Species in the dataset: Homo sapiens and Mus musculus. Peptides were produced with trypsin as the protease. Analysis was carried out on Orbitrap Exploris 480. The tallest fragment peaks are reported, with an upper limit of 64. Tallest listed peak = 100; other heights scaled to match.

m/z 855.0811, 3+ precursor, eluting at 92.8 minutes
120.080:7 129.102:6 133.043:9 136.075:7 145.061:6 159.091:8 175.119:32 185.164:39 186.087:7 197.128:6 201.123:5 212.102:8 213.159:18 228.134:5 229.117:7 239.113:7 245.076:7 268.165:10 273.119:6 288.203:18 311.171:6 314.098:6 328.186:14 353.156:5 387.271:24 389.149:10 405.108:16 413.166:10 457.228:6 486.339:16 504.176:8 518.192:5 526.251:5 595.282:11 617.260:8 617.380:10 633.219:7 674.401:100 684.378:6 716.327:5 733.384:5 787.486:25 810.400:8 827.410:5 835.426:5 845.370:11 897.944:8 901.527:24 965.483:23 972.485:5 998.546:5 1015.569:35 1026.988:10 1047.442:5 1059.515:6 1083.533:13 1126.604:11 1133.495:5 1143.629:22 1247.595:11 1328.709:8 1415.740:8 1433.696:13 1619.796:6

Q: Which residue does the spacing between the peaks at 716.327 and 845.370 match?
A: The difference is 129.043, which corresponds to glutamate (E), residue mass 129.043.

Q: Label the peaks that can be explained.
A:
175.119	y1
288.203	y2
387.271	y3
486.339	y4
617.380	y5
674.401	y6
787.486	y7
901.527	y8
1015.569	y9
1143.629	y10
1328.709	y12
1415.740	y13
213.159	b2
328.186	b3
457.228	b4
617.260	b5
716.327	b6
845.370	b7
1047.442	b9
998.546	y9-NH3
1126.604	y10-NH3
965.483	y18-NH3²⁺
185.164	a2
145.061	internal SG
186.087	internal GQ
201.123	internal ID-CO
228.134	internal NI
229.117	internal ID
245.076	internal DE
273.119	internal SGQ
389.149	internal EC[Carbamidomethyl]V
405.108	internal DEC[Carbamidomethyl]
504.176	internal DEC[Carbamidomethyl]V
518.192	internal IDEC[Carbamidomethyl]
133.043	immonium C(cam)

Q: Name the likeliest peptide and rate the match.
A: VIDEC[Carbamidomethyl]VEMATSGQQNNIGMVVIR
Match confidence: 99%